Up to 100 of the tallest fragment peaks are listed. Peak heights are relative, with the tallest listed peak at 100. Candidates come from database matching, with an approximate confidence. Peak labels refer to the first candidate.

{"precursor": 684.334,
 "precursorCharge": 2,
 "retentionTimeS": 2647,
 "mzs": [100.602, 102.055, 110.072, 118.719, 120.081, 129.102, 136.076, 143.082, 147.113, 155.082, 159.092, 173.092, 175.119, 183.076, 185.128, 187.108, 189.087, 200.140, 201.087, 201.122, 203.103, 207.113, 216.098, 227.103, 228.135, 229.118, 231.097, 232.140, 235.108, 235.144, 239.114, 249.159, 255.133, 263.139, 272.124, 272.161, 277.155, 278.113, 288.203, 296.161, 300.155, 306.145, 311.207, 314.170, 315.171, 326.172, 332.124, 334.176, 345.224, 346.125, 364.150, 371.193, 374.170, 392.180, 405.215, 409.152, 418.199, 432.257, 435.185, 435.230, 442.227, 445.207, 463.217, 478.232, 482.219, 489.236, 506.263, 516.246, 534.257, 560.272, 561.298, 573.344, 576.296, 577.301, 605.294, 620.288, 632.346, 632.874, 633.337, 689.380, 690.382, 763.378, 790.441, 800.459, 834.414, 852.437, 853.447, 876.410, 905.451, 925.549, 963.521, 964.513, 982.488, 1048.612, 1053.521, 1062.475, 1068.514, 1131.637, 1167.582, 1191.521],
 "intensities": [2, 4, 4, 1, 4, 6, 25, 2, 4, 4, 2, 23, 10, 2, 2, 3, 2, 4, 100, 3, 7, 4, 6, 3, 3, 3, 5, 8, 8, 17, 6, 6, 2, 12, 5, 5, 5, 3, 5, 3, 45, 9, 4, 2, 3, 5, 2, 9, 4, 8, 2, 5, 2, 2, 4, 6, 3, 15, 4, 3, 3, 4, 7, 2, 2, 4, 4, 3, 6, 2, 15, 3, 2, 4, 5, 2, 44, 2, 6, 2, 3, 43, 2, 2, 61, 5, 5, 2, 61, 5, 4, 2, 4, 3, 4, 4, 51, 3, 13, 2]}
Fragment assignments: Imm-E 102.055 | Imm-Y 136.076 | internal AA 143.082 | a2 173.092 | y1 175.119 | b2-18 183.076 | b2 201.087 | internal SL 201.122 | internal YA-28 207.113 | internal EV 229.118 | y2 232.140 | internal YA 235.108 | internal VY-28 235.144 | internal VY 263.139 | a3 272.161 | b3 300.155 | internal YAA 306.145 | internal MAE 332.124 | internal VYA 334.176 | y3 345.224 | internal EVY-18 374.170 | internal EVY 392.180 | internal VYAA 405.215 | y4 432.257 | b4-18 445.207 | b4 463.217 | a5 506.263 | b5-18 516.246 | b5 534.257 | y5 561.298 | a6 577.301 | b6 605.294 | y7 763.378 | y8 834.414 | y9 905.451 | y10 1068.514 | y11 1167.582
Putative peptide: AEVYAAMAESLGR
Estimated confidence: 99%
Alternatives: -
PTMs: none | Monoisotopic mass: 1366.6551 Da | Matched intensity: 69% | Bonds covered: 10 of 12 | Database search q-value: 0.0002 | Measured neutral mass: 1366.653 Da

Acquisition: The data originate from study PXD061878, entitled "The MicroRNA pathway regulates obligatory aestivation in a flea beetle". Organism of origin: Psylliodes chrysocephalus. Conditions of this sample: material: whole body, adult females (pool of 4). Peptides were generated by digestion with trypsin. Note that the data were acquired on Q Exactive with HCD fragmentation.